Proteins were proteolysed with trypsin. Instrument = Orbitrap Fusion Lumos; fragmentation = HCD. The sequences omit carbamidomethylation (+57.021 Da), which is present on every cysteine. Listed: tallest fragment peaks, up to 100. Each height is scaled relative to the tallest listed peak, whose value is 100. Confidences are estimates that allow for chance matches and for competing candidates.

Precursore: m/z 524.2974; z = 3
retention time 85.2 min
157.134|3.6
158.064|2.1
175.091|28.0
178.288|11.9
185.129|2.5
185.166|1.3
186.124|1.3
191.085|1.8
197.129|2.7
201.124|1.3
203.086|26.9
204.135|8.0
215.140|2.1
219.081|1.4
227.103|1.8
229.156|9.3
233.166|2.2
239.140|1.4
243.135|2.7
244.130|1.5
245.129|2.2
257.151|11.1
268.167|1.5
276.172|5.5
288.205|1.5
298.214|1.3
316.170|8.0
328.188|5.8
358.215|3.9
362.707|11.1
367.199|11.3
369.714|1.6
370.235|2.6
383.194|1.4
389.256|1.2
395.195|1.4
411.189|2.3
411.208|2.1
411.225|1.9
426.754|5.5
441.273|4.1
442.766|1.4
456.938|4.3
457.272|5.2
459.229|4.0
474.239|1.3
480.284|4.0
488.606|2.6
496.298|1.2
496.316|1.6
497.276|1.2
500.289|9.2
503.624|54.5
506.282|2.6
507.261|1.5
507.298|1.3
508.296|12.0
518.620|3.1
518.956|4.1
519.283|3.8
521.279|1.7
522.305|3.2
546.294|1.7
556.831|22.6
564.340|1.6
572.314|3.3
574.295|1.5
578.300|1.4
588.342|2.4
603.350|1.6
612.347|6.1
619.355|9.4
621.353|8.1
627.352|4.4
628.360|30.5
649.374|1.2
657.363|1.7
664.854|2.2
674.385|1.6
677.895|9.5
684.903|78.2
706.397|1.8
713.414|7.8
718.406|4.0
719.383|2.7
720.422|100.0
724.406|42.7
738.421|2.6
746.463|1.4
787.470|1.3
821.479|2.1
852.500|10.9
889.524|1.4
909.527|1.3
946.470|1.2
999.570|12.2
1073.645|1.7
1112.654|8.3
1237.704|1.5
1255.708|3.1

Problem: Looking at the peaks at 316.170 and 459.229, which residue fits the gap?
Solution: That is a gap of 143.059, so it matches glutamate (E) with methylation (residue mass 143.058).

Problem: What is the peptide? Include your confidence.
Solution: MALE[+14.0157]LFKPFIYGK
ID confidence: fairly confident, 90%
Also possible: -

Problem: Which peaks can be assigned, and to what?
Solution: 157.134 -> AL-CO internal; 175.091 -> a2; 185.129 -> AL internal; 186.124 -> y2-H2O; 203.086 -> b2; 204.135 -> y2; 229.156 -> LE[+14.0157]-CO internal; 239.140 -> LE[+14.0157]-H2O internal; 245.129 -> PF internal; 257.151 -> LE[+14.0157] internal; 276.172 -> FK internal; 316.170 -> b3; 328.188 -> ALE[+14.0157] internal; 358.215 -> PFI internal; 362.707 -> y6 2+; 367.199 -> y3; 370.235 -> LE[+14.0157]L internal; 389.256 -> LFK internal; 426.754 -> y7 2+; 441.273 -> ALE[+14.0157]L internal; 456.938 -> y11 3+; 457.272 -> y11 3+ isotope; 459.229 -> b4; 480.284 -> y4; 500.289 -> y8 2+; 518.620 -> p-NH3 3+; 518.956 -> p-NH3 3+ isotope; 521.279 -> PFIY internal; 556.831 -> y9 2+; 572.314 -> b5; 578.300 -> PFIYG internal; 619.355 -> y10-H2O 2+; 627.352 -> y5; 628.360 -> y10 2+; 684.903 -> y11 2+; 719.383 -> b6; 720.422 -> y12 2+; 724.406 -> y6; 852.500 -> y7; 999.570 -> y8; 1112.654 -> y9; 1237.704 -> y10-H2O; 1255.708 -> y10